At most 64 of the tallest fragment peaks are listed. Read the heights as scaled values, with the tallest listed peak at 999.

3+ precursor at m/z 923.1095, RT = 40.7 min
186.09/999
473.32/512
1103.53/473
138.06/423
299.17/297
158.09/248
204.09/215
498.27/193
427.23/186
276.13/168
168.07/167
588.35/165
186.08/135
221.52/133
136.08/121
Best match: (cam)-AGLQAFFQVQDC(cam)NKPSSEDDIRGK
Estimated probability: 0.40
Precursor neutral mass: 2766.307 Da
Fragment assignments:
186.09/999 <b2>
473.32/512 <y4>
1103.53/473 <y10>
138.06/423 <n/a>
299.17/297 <b3>
158.09/248 <a2>
204.09/215 <n/a>
498.27/193 <b5>
427.23/186 <b4>
276.13/168 <internal FQ>
168.07/167 <n/a>
588.35/165 <y5>
186.08/135 <n/a>
221.52/133 <n/a>
136.08/121 <n/a>

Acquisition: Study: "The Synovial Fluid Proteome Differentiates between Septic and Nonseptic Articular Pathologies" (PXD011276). Sample from Equus caballus. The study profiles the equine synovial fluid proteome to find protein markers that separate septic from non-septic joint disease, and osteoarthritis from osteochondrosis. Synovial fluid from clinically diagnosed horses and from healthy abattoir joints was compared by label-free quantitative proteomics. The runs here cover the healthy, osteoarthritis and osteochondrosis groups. Enzymatic digestion was performed using trypsin. Instrument for these spectra: Q Exactive.